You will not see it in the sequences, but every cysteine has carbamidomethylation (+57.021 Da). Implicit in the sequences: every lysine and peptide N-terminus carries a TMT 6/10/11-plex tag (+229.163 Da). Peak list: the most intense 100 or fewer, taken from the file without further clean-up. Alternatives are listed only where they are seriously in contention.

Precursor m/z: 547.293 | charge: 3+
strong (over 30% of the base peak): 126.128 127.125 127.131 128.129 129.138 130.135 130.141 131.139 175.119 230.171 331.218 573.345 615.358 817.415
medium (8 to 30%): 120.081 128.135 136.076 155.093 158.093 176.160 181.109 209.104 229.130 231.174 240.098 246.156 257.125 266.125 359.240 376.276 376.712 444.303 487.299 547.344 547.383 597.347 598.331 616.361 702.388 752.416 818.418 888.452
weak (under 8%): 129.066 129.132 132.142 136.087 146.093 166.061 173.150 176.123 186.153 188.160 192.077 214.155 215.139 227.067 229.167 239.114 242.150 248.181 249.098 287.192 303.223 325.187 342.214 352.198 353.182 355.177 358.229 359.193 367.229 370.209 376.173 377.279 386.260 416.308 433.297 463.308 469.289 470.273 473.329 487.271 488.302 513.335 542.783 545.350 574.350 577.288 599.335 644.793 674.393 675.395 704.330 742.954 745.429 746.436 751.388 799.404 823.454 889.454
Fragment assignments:
mz,ion
175.119,y1 +R
246.156,y2 +A
359.240,y3 +I
487.299,y4 +Q
615.358,y5 +Q
752.416,y6 +H
376.712,y6(2+)
823.454,y7 +A
331.218,b1 +T
444.303,b2 +L
573.345,b3 +E
702.388,b4 +E
817.415,b5 +D
888.452,b6 +A
577.288,b8(2+) +HQ
158.093,y1-NH3
229.130,y2-NH3
342.214,y3-NH3
469.289,y4-H2O
470.273,y4-NH3
598.331,y5-NH3
799.404,b5-H2O
303.223,a1
416.308,a2
545.350,a3
674.393,a4
181.109,int(AH-CO)
209.104,int(AH)
214.155,int(QI-CO)
242.150,int(QI)
257.125,int(QQ)
266.125,int(HQ)
370.209,int(QQI)
230.171,cleaved tag
126.128,reporter
127.125,reporter
127.131,reporter
128.129,reporter
128.135,reporter
129.132,reporter
129.138,reporter
130.135,reporter
130.141,reporter
131.139,reporter
132.142,reporter M+1
176.123,y1 M+1
231.174,cleaved tag M+1
488.302,y4 M+1
574.350,b3 M+1
599.335,y5-NH3 M+1
616.361,y5 M+1
675.395,a4 M+1
818.418,b5 M+1
889.454,b6 M+1
Matches:
#1 TLEEDAHQQIAR (confident)
Modifications: only the fixed ones | Molecular formula: C66[13C]4H115N20[15N]O24 | Monoisotopic mass: 1638.8528 Da | Source protein: Phenazine biosynthesis-like domain-containing protein 1 (Pbld1, Q9DCG6) | Protein positions: 29-40 | Order not fixed by the main ion series: none

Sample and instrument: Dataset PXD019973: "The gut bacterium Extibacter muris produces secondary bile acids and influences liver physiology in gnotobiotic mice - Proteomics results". Organism(s): Mus musculus. Sample details: material: liver. The peptides come from proteins digested with trypsin. The mass spectrometer used for acquisition was Q Exactive HF.